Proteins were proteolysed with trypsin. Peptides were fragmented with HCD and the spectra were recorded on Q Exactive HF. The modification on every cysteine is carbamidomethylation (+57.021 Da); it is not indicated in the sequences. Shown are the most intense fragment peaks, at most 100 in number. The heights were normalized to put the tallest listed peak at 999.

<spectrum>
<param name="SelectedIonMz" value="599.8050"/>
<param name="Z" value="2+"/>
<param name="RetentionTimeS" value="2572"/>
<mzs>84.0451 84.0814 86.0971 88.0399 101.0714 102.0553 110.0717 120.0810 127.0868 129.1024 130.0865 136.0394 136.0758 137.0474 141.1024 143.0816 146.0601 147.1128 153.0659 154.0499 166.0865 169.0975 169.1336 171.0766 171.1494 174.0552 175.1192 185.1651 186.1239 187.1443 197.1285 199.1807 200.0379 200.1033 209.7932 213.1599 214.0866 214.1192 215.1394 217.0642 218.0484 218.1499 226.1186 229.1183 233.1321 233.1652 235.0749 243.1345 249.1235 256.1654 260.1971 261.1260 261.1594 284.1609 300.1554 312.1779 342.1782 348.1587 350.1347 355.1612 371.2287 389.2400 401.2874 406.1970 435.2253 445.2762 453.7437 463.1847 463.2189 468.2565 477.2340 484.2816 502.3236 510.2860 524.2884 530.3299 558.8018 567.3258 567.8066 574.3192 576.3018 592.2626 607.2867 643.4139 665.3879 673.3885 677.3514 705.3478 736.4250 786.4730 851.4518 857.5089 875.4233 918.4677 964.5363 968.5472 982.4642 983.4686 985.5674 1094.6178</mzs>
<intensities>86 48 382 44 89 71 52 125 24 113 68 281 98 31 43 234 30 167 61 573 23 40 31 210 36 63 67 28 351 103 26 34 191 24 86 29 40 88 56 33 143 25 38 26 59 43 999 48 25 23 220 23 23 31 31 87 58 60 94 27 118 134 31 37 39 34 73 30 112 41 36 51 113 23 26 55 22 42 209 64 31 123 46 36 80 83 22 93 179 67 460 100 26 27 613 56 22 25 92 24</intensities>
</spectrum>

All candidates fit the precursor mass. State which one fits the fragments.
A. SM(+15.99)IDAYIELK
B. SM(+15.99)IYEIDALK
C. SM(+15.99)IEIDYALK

Candidate A. Counting the matched b and y ions gives 11 for A, 6 for B and 6 for C.

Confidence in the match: 99%
Ion assignments: imm E-H2O = 84.0451, imm K-NH3 = 84.0814, imm L/I = 86.0971, imm D = 88.0399, imm E = 102.0553, y1-H2O = 129.1024, y1-NH3 = 130.0865, imm Y = 136.0758, y1 = 147.1128, b2-CH4SO = 171.0766, b2-H2O = 217.0642, b2 = 235.0749, y2 = 260.1971, b3-CH4SO = 284.1609, int IDA = 300.1554, b3 = 348.1587, int DAY = 350.1347, y3-H2O = 371.2287, y3 = 389.2400, int YIE = 406.1970, b4 = 463.1847, int IDAY = 463.2189, int AYIE = 477.2340, y4 = 502.3236, precursor-CH4SO^2+ = 567.8066, y5 = 665.3879, y6 = 736.4250, y7 = 851.4518, y8 = 964.5363